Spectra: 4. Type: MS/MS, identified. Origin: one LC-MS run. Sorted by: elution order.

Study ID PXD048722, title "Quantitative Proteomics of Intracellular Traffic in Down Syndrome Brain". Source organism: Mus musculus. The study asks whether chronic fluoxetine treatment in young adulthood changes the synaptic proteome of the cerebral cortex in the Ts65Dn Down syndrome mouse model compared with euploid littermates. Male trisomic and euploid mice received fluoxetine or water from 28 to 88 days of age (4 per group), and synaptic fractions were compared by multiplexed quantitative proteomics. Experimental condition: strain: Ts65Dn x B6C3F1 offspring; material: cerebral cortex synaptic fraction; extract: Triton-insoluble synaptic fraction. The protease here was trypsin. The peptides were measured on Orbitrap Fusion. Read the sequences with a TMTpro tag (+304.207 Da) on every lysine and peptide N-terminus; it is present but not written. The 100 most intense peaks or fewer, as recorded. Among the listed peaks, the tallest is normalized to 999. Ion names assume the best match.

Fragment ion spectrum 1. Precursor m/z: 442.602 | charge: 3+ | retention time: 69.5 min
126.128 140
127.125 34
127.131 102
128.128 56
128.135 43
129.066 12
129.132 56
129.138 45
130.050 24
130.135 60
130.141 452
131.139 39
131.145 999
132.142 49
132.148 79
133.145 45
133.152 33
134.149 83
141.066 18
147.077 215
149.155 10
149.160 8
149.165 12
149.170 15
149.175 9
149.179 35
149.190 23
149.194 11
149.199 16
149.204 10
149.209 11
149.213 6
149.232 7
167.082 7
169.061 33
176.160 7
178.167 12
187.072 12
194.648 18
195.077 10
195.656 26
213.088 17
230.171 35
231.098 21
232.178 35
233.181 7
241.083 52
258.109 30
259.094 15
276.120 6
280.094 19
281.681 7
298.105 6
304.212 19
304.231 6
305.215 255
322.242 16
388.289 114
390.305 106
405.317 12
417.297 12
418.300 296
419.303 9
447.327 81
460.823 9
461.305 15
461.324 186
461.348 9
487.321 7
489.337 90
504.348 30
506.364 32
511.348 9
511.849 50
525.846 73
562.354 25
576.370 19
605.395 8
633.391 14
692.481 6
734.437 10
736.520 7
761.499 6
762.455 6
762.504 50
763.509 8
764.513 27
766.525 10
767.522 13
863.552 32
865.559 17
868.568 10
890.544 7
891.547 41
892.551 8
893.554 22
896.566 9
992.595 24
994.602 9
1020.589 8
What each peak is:
ion	m/z
y2 +GA	147.077
y3 +E	276.120
b1 +I	418.300
b2 +A	489.337
b3^2 +K	461.324
b4^2 +E	525.846
y2-H2O	129.066
y3-H2O	258.109
a1	390.305
int AKE	633.391
intact tag	305.215
reporter ion	126.128
reporter ion	127.125
reporter ion	127.131
reporter ion	128.128
reporter ion	128.135
reporter ion	129.132
reporter ion	129.138
reporter ion	130.135
reporter ion	130.141
reporter ion	131.139
reporter ion	131.145
reporter ion	132.142
reporter ion	132.148
reporter ion	133.145
reporter ion	133.152
reporter ion	134.149
b1 M+1	419.303
Hits: {"IAKEEGA": "90%"}
Mods: only the fixed ones | Organism: Mus musculus

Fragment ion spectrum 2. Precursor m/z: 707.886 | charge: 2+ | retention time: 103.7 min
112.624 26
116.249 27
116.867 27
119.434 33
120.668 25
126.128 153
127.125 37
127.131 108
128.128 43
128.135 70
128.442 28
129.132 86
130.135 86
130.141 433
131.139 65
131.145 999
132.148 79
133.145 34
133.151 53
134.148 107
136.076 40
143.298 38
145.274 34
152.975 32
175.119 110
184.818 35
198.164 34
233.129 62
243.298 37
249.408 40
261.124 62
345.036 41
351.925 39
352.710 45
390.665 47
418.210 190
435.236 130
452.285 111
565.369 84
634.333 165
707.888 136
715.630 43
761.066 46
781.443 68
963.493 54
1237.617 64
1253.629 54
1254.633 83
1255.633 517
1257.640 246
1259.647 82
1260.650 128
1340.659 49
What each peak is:
ion	m/z
y1 +R	175.119
y3 +PY	435.236
y5 +AQ	634.333
y8 +ISE	963.493
b1 +F	452.285
b2 +I	565.369
b4 +SE	781.443
y3-NH3	418.210
p^2	707.888
imm Y	136.076
reporter ion	126.128
reporter ion	127.125
reporter ion	127.131
reporter ion	128.128
reporter ion	128.135
reporter ion	129.132
reporter ion	130.135
reporter ion	130.141
reporter ion	131.139
reporter ion	131.145
reporter ion	132.148
reporter ion	133.145
reporter ion	133.151
reporter ion	134.148
Hits: {"FISEAQPYR": "99%"}
Mods: only the fixed ones | Organism: Mus musculus

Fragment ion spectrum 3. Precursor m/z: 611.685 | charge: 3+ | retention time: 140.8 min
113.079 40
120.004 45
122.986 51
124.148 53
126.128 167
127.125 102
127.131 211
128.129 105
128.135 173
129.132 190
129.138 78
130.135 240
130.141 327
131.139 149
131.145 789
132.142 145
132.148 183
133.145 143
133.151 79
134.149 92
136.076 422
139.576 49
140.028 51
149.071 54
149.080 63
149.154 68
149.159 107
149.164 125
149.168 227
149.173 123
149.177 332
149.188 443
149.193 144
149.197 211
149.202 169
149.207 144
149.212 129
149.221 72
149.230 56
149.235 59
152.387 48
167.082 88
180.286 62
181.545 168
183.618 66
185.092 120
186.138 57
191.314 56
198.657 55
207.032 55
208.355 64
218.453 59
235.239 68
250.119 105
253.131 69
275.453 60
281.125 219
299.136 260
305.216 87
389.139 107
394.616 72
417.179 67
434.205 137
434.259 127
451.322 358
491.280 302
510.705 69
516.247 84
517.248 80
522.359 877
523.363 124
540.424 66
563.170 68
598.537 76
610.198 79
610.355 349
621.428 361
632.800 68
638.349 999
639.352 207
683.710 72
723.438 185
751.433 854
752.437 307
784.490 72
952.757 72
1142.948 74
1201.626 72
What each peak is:
ion	m/z
y1 +K	451.322
y2 +A	522.359
y3 +V	621.428
y4 +Y	784.490
b1 +E	434.259
b2 +G	491.280
b3 +F	638.349
b4 +I	751.433
a4	723.438
int PS-H2O	167.082
int PS	185.092
int PSN-H2O	281.125
int PSN	299.136
imm Y	136.076
intact tag	305.216
reporter ion	126.128
reporter ion	127.125
reporter ion	127.131
reporter ion	128.129
reporter ion	128.135
reporter ion	129.132
reporter ion	129.138
reporter ion	130.135
reporter ion	130.141
reporter ion	131.139
reporter ion	131.145
reporter ion	132.142
reporter ion	132.148
reporter ion	133.145
reporter ion	133.151
reporter ion	134.149
y2 M+1	523.363
b3 M+1	639.352
b4 M+1	752.437
Hits: {"EGFIPSNYVAK": "99%"}
Mods: only the fixed ones | Organism: Mus musculus

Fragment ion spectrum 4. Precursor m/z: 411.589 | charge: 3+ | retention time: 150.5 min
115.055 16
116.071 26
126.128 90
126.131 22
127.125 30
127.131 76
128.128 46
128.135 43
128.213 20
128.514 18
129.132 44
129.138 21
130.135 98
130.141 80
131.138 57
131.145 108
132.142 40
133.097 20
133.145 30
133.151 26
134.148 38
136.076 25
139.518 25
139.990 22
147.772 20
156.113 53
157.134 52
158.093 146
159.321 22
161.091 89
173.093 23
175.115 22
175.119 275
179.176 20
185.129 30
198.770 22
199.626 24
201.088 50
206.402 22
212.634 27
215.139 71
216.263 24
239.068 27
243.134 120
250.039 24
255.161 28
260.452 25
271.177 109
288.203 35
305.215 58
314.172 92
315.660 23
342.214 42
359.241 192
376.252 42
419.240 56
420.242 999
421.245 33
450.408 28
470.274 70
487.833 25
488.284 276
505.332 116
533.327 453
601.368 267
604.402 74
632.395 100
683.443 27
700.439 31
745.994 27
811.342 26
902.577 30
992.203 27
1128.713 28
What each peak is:
ion	m/z
y1 +R	175.119
y2 +L	288.203
y3 +A	359.241
y4 +E	488.284
y5 +I	601.368
y6 +V	700.439
b1 +D	420.242
b2 +L	533.327
b3 +V	632.395
y1-NH3	158.093
y2-NH3	271.177
y3-NH3	342.214
y4-H2O	470.274
a2	505.332
a3	604.402
int AL-CO	157.134
int EA-CO	173.093
int AL	185.129
int EA	201.088
int IE-CO	215.139
int IE	243.134
int IEA	314.172
intact tag	305.215
reporter ion	126.128
reporter ion	126.131
reporter ion	127.125
reporter ion	127.131
reporter ion	128.128
reporter ion	128.135
reporter ion	129.132
reporter ion	129.138
reporter ion	130.135
reporter ion	130.141
reporter ion	131.138
reporter ion	131.145
reporter ion	132.142
reporter ion	133.145
reporter ion	133.151
reporter ion	134.148
b1 M+1	421.245
Hits: {"DLVIEALR": "99%"}
Mods: only the fixed ones | Organism: Mus musculus